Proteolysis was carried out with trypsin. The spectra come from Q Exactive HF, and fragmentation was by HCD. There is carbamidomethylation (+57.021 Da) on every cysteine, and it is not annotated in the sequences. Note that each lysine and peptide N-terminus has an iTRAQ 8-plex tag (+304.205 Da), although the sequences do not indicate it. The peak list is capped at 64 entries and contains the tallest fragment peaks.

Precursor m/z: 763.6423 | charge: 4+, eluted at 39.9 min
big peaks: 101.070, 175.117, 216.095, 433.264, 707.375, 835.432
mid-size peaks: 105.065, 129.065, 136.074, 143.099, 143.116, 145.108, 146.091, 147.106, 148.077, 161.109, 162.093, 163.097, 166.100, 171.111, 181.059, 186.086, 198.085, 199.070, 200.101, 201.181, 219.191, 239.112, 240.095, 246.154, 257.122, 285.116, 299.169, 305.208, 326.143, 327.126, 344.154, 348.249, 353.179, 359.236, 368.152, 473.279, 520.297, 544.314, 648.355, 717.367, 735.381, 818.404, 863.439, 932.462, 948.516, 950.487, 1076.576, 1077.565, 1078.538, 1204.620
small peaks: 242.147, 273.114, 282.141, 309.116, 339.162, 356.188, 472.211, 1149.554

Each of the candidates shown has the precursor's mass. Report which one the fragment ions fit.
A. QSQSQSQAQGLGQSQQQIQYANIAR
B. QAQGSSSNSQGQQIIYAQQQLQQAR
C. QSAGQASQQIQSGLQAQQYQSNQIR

Final answer: A, QSQSQSQAQGLGQSQQQIQYANIAR.

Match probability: 0.99
Ions assigned:
mz,ion
101.070,imm Q
136.074,imm Y
143.116,internal GL-CO
171.111,internal GL
175.117,y1+
186.086,internal QG
198.085,internal SQ-H2O
200.101,internal QA
216.095,internal SQ
242.147,internal QI
246.154,y2+
257.122,internal QQ
273.114,internal GQS
299.169,internal QGL
305.208,cleaved tag
326.143,internal QSQ-H2O
344.154,internal QSQ
356.188,internal QGLG
359.236,y3+
433.264,b1+
472.211,internal QSQQ
473.279,y4+
520.297,b2+
544.314,y5+
648.355,b3+
707.375,y6+
735.381,b4+
818.404,y7-NH3+
835.432,y7+
863.439,b5+
932.462,b6-H2O+
948.516,y8+
1076.576,y9+
1078.538,b7+
1204.620,y10+